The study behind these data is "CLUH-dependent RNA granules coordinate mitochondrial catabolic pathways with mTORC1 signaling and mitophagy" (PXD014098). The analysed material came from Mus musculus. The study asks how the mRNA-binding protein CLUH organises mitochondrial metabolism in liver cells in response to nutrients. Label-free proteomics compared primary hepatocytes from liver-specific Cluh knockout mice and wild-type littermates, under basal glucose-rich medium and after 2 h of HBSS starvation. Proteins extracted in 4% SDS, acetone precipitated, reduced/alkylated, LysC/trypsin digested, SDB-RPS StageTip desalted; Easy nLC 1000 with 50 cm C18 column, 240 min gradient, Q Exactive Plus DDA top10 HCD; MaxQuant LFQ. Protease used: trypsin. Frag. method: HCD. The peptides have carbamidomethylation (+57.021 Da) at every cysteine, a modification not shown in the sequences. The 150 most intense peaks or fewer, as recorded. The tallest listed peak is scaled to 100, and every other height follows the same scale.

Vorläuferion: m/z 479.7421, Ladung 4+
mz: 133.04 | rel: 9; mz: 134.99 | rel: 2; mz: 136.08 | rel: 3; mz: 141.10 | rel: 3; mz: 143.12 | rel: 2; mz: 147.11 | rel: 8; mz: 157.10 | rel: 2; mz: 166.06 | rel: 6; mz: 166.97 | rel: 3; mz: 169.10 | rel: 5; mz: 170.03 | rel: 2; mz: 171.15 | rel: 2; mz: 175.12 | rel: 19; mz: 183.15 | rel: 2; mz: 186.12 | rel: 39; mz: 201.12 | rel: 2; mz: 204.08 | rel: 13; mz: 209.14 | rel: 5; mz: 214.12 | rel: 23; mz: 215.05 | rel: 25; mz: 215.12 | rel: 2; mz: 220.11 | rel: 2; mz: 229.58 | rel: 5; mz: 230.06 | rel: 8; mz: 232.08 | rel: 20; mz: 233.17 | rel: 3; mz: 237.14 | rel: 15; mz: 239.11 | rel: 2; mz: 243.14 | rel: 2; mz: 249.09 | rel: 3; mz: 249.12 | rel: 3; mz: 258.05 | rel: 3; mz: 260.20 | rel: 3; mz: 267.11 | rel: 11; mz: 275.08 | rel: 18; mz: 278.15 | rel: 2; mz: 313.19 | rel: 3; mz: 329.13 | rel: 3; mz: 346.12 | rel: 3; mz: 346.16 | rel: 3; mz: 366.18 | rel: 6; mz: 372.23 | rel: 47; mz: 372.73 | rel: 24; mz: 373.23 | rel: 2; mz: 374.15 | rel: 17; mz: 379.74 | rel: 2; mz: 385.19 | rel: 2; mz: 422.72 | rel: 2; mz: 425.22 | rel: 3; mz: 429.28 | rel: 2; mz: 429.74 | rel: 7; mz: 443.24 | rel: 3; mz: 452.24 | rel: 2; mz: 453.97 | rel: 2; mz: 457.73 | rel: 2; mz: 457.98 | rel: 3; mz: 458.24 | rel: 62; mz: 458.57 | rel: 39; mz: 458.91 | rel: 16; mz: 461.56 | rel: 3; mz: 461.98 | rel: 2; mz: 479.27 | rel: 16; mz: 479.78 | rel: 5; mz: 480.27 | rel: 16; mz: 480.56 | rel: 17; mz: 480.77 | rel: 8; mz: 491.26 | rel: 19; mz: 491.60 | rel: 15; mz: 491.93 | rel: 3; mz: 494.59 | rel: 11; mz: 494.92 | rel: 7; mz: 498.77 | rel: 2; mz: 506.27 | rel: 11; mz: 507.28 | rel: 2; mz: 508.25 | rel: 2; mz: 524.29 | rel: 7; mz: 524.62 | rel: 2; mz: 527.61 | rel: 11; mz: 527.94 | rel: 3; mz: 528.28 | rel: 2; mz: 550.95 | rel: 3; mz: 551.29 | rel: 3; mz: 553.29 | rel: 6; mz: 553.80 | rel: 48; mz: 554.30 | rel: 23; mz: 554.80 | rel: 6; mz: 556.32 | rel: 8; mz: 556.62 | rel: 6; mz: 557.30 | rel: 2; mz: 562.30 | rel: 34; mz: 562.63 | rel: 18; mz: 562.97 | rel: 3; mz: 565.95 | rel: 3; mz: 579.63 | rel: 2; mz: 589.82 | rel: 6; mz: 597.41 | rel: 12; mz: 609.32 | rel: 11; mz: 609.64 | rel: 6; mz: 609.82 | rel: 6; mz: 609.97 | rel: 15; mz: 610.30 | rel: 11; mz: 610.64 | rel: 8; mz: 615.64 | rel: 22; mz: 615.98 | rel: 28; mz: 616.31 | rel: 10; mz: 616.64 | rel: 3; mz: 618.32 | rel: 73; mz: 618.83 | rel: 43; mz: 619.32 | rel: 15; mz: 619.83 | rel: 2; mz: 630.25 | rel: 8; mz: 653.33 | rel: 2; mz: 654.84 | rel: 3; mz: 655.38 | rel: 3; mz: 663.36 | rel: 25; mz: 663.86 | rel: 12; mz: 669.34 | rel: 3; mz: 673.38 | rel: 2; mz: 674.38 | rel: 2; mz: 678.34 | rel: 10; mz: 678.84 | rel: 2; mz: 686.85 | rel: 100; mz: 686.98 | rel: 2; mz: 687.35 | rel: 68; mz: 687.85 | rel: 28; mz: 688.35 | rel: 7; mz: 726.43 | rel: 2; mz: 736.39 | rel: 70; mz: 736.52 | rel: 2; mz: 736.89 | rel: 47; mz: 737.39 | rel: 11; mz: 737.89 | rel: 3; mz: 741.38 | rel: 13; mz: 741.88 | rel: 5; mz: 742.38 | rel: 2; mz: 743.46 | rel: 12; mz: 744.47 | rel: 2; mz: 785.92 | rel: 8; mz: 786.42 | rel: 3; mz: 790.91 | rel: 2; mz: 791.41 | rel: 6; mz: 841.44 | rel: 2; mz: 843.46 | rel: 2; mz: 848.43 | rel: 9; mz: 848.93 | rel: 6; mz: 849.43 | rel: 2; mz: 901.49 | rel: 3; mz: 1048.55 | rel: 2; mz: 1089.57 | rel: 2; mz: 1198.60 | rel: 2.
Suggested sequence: ACNVVHEFTDAVIRER (almost certain, 99%)
PTMs: only the fixed ones
Formula: C81H130N26O26S
Calculated mass: 1914.9370 Da
Mass error: +1.2 ppm
Bonds covered: 10 of 15
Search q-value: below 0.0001
Protein's organism: Mus musculus
Order not fixed by the main ion series: F8-T9, A11-E15
Fragment annotation:
  686.85 y11++
  618.32 y10++
  736.39 y12++
  687.35 y11++ iso1
  458.24 y11+++
  553.80 y9++
  736.89 y12++ iso1
  372.23 y6++
  618.83 y10++ iso1
  186.12 internal NV-CO
  458.57 y11+++ iso1
  562.30 y14+++
  615.98 y15+++ iso1
  687.85 y11++ iso2
  372.73 y6++ iso1
  554.30 y9++ iso1
  214.12 internal NV
  615.64 y15+++
  232.08 b2
  175.12 y1
  491.26 y12+++
  562.63 y14+++ iso1
  275.08 internal CN
  374.15 internal CNV
  458.91 y11+++ iso2
  491.60 y12+++ iso1
  237.14 internal VH
  619.32 y10++ iso2
  204.08 a2
  743.46 y6
  609.32 y10-H2O++
  737.39 y12++ iso2
  267.11 internal HE
  616.31 y15+++ iso2
  678.34 y11-NH3++
  133.04 immonium C(cam)
  785.92 y13++
  556.32 y4-NH3
  688.35 y11++ iso3
  524.29 y13+++
  429.74 y7++
  554.80 y9++ iso2
  366.18 internal VHE
  209.14 internal VH-CO
  313.19 internal NVV
  562.97 y14+++ iso2
  616.64 y15+++ iso3
  737.89 y12++ iso3
  786.42 y13++ iso1
  491.93 y12+++ iso2
  443.24 y3-NH3
  249.12 internal FT
  346.12 b3
  239.11 internal HE-CO
  678.84 y11-NH3++ iso1
  1089.57 y9-NH3
  524.62 y13+++ iso1
  215.12 internal NV iso1
  619.83 y10++ iso3
  461.98 y15++++
  373.23 y6++ iso2
  726.43 y6-NH3
  744.47 y6 iso1